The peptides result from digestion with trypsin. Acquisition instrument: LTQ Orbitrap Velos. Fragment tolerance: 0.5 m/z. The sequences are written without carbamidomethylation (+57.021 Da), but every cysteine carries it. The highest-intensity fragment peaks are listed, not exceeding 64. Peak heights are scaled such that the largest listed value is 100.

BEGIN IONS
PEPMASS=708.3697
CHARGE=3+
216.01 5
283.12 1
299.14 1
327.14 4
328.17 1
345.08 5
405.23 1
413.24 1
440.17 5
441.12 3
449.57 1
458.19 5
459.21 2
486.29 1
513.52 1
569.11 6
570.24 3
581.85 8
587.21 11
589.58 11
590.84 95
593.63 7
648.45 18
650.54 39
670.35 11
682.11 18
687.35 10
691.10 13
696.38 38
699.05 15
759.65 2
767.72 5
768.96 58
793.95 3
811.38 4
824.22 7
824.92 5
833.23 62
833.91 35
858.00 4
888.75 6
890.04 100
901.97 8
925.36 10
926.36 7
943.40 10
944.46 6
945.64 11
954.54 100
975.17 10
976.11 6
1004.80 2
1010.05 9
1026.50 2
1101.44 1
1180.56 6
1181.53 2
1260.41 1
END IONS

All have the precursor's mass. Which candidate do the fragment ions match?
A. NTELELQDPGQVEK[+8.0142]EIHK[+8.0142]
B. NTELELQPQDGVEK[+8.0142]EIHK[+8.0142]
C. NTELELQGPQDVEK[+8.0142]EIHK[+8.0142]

A, namely NTELELQDPGQVEK[+8.0142]EIHK[+8.0142]. Matched ions (b and y): 18 for A, 14 for B and 13 for C.

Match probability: 99%
Marked peaks: 405.23 is y3 +IHK[+8.0142], 670.35 is y5 +K[+8.0142]E, 1180.56 is y10, 590.84 is y10 2+, 648.45 is y11 2+ +D, 768.96 is y13 2+ +LQ, 833.23 is y14 2+ +E, 890.04 is y15 2+ +L, 593.63 is y15 3+, 954.54 is y16 2+ +E, 216.01 is b2 +NT, 345.08 is b3 +E, 458.19 is b4 +L, 587.21 is b5 +E, 943.40 is b8 +LQD, 581.85 is y10-H2O 2+, 945.64 is y16-H2O 2+, 327.14 is b3-H2O, 440.17 is b4-H2O, 569.11 is b5-H2O, 682.11 is b6-H2O, 811.38 is b7-NH3, 925.36 is b8-H2O, 459.21 is b4 iso1, 944.46 is b8 iso1, 1181.53 is y10 iso1